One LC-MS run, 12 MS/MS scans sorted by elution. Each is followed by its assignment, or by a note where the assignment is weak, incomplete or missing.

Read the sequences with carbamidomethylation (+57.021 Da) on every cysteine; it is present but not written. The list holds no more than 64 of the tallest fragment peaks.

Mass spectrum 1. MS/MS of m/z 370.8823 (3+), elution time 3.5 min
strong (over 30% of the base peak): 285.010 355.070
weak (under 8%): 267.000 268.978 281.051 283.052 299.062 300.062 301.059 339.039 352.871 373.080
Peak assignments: nothing assigned
Candidates: no reliable match
Observed mass: 1109.625 Da

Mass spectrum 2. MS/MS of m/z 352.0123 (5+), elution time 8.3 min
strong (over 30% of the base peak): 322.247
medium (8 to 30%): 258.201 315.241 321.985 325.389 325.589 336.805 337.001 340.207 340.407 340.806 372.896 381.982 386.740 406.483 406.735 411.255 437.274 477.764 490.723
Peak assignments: nothing assigned
Candidates: not identified
Observed mass: 1755.025 Da

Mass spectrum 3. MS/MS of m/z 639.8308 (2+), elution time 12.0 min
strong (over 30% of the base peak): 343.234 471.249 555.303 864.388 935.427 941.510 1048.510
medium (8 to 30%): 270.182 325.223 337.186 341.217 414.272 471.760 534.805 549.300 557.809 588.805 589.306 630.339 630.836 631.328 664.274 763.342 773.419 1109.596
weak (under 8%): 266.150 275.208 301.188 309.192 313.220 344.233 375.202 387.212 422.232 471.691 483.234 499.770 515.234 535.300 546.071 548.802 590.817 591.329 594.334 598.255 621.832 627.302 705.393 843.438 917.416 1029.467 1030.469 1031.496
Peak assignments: nothing assigned
Candidates: unidentified
Observed mass: 1277.647 Da

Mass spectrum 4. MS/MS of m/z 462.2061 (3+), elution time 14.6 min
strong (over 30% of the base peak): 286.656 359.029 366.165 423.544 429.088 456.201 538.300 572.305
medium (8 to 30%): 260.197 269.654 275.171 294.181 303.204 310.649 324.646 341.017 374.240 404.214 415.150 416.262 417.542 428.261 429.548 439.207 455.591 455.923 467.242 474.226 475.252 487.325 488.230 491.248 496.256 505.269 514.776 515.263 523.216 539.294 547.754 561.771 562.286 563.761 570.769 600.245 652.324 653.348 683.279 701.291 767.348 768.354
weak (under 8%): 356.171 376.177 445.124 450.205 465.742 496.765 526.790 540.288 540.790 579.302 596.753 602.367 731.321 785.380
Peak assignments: nothing assigned
Candidates: unassigned
Observed mass: 1383.596 Da
Some peaks fit a peptide that may have been co-isolated: AFHDETLPAEGAK [z=3] - 275.171 y(3)+, 356.171 b(3)+, 404.214 y(4)+, 475.252 y(5)+, 572.305 y(6)+, 600.245 b(5)+, 701.291 b(6)+

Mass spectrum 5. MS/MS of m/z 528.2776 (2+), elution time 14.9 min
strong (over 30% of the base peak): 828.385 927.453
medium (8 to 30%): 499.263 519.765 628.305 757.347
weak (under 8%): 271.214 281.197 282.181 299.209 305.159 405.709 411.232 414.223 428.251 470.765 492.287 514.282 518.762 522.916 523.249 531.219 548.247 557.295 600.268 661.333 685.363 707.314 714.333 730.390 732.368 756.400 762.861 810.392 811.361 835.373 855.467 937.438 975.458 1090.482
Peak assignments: nothing assigned
Candidates: none found
Observed mass: 1054.541 Da
Some peaks fit a peptide that may have been co-isolated: RFEDLAQDDYRR [z=3] - 548.247 b(4)+, 661.333 b(5)+, 732.368 b(6)+, 975.458 b(8)+, 1090.482 b(9)+

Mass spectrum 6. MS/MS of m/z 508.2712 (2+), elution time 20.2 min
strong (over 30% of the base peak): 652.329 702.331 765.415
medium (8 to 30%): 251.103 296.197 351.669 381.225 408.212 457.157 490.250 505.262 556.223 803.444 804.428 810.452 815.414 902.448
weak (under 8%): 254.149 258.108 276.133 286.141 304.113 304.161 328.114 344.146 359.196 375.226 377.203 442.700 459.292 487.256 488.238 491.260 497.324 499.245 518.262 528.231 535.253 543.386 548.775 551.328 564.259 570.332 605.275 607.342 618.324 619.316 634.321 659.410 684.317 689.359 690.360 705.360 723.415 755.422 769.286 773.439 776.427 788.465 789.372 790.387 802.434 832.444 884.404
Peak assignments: 375.226 y(3)+, 490.250 y(4)+, 605.275 y(5)+, 702.331 y(6)+, 351.669 y(6)++, 815.414 y(7)+, 408.212 y(7)++, 902.448 y(8)+, 684.317 y(6)-H2O+, 296.197 b(3)-H2O+, 328.114 int(PDD), 344.146 int(DEV), 457.157 int(PDDE), 556.223 int(PDDEV)
Candidates:
1. LSLPDDEVK (confidence 0.95)
Bonds covered: 6 of 8; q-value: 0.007; Observed mass: 1014.528 Da; Stretches of unproven order: E7-K9
Likely interfering peptide: SYLFQETK [z=2] - 251.103 b(2)+, 377.203 y(3)+, 505.262 y(4)+, 652.329 y(5)+, 765.415 y(6)+

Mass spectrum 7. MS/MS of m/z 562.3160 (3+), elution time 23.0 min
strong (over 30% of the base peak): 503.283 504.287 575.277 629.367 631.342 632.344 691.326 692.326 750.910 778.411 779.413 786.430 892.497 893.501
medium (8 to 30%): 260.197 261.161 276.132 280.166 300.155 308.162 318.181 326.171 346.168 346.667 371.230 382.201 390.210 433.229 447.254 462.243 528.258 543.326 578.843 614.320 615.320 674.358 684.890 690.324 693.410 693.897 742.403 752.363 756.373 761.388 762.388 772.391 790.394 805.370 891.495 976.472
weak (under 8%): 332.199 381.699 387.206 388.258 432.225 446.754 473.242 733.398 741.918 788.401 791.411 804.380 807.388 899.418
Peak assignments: 543.326 y(9)++, 578.843 y(10)++, 629.367 y(11)++, 750.910 y(13)++, 786.430 y(14)++, 300.155 b(3)+, 684.890 y(12)-NH3++, 742.403 y(13)-NH3++
Candidates:
1. LADQTASALRLEQLR (confidence 0.90)
Bonds covered: 6 of 14; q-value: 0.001; Observed mass: 1683.926 Da; Stretches of unproven order: S7-R15
Likely interfering peptide: ETLFQDQLK [z=2] - 260.197 y(2)+, 388.258 y(3)+, 503.283 y(4)+, 631.342 y(5)+, 778.411 y(6)+, 891.495 y(7)+

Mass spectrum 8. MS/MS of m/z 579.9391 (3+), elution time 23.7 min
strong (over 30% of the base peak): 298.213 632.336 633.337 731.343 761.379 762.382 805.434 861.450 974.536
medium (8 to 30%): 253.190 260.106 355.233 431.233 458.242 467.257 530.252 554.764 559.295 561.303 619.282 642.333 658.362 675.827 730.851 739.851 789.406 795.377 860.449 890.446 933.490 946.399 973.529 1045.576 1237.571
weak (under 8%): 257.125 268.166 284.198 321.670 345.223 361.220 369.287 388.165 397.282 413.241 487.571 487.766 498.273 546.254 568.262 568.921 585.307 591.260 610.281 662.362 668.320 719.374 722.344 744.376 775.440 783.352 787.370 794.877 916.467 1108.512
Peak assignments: nothing assigned
Candidates: no peptide assigned
Observed mass: 1736.795 Da
Some peaks fit a peptide that may have been co-isolated: LALVEASEGIR [z=2] - 298.213 b(3)+, 345.223 y(3)+, 397.282 b(4)+, 561.303 y(5)+, 632.336 y(6)+, 761.379 y(7)+, 860.449 y(8)+, 973.529 y(9)+

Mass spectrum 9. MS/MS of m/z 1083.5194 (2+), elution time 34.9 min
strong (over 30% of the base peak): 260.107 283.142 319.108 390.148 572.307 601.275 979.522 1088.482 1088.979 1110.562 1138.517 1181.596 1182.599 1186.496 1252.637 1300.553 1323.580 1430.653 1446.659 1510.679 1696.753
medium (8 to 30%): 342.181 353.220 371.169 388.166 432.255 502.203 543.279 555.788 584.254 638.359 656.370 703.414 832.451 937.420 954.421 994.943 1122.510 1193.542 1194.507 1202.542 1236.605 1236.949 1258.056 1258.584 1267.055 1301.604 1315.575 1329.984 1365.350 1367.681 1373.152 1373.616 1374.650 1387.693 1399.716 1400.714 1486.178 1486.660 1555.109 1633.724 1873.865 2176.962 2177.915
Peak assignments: nothing assigned
Candidates: not identified
Observed mass: 2165.024 Da
Some peaks fit a peptide that may have been co-isolated: MQQNVNQQVGMDGGDEDFAAMFEASLKER [z=3] - 260.107 b(2)+, 388.166 b(3)+, 432.255 y(3)+, 601.275 b(5)+, 703.414 y(6)+, 832.451 y(7)+, 979.522 y(8)+, 1110.562 y(9)+, 1181.596 y(10)+, 1252.637 y(11)+

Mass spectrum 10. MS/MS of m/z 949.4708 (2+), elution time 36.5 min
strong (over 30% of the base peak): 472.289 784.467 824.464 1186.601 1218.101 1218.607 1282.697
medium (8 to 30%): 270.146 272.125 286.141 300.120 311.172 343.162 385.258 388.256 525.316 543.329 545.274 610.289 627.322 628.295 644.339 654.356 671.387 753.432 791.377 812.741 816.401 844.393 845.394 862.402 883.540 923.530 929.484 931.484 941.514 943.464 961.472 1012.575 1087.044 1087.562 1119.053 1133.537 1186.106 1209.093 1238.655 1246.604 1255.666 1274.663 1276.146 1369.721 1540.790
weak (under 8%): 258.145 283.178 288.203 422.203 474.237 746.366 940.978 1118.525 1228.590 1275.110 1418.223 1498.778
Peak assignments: nothing assigned
Candidates: unidentified
Observed mass: 1896.927 Da
Some peaks fit a peptide that may have been co-isolated: MLVEDLGSTNGTFLNDQEVLQASPLR [z=3] - 288.203 y(2)+, 385.258 y(3)+, 472.289 y(4)+, 543.329 y(5)+, 671.387 y(6)+, 784.467 y(7)+, 883.540 y(8)+, 1012.575 y(9)+, 1255.666 y(11)+

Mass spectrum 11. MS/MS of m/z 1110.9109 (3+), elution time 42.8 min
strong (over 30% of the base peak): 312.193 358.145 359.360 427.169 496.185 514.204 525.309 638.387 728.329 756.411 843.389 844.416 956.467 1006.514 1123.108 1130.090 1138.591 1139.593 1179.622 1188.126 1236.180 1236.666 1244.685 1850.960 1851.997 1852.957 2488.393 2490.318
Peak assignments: 312.193 y(3)+, 843.389 y(8)+, 956.467 y(9)+, 756.411 b(7)+, 1850.960 b(16)+, 1138.591 b(21)++, 1188.126 b(22)++, 2488.393 b(23)+, 1244.685 b(23)++, 728.329 y(7)-H2O+, 1130.090 b(21)-NH3++, 1179.622 b(22)-NH3++, 1236.180 b(23)-NH3++, 358.145 int(PME)
Candidates:
1. LLEELGTPWLQDGRLEPVASAVLPMESSPVP (confidence 0.60)
Observed mass: 3329.711 Da

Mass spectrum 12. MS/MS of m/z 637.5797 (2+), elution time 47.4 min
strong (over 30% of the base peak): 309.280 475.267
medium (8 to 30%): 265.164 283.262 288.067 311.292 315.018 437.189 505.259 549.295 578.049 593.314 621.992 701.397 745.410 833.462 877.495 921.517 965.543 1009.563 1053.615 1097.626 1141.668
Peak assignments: nothing assigned
Candidates: no confident match
Observed mass: 1273.145 Da

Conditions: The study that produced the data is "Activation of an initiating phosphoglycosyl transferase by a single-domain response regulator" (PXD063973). The biological material was derived from Myxococcus xanthus DK 1622. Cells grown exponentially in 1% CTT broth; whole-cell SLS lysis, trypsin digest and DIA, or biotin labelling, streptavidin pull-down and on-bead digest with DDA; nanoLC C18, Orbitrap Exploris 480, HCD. Sample conditions: strain: DK1622 background; material: cells. The protease used was trypsin. Spectra were acquired by HCD fragmentation; the instrument was Orbitrap Exploris 480.